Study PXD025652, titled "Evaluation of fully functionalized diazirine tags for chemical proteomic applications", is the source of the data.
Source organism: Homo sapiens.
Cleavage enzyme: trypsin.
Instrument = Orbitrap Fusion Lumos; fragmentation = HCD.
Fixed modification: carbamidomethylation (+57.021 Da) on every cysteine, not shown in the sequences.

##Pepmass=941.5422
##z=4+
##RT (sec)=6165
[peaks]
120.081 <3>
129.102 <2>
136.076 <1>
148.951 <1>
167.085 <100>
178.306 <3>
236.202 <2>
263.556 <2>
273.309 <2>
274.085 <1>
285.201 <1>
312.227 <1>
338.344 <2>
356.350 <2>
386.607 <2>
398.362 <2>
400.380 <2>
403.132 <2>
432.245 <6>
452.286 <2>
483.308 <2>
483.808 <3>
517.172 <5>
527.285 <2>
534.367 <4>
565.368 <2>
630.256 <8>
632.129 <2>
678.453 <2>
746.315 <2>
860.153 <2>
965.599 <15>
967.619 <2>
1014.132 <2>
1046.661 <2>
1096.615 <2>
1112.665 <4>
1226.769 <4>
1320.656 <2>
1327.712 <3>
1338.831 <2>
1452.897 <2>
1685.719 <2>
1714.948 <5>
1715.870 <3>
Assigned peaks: [(120.081, "imm(F)"), (129.102, "y1-H2O+"), (274.085, "b2+"), (403.132, "b3+"), (432.245, "y4+"), (452.286, "int(PAAVL)"), (483.308, "y9++"), (483.808, "y9++ isotope"), (517.172, "b4+"), (534.367, "int(PPLLI)"), (565.368, "int(PAAVLI)"), (630.256, "b5+"), (965.599, "y9+"), (1112.665, "y10+"), (1338.831, "y12+")]
Candidate peptides: {"(fo)-MNENLFASFIAPTILGLPAAVLIILFPPLLIPTSK": 0.40}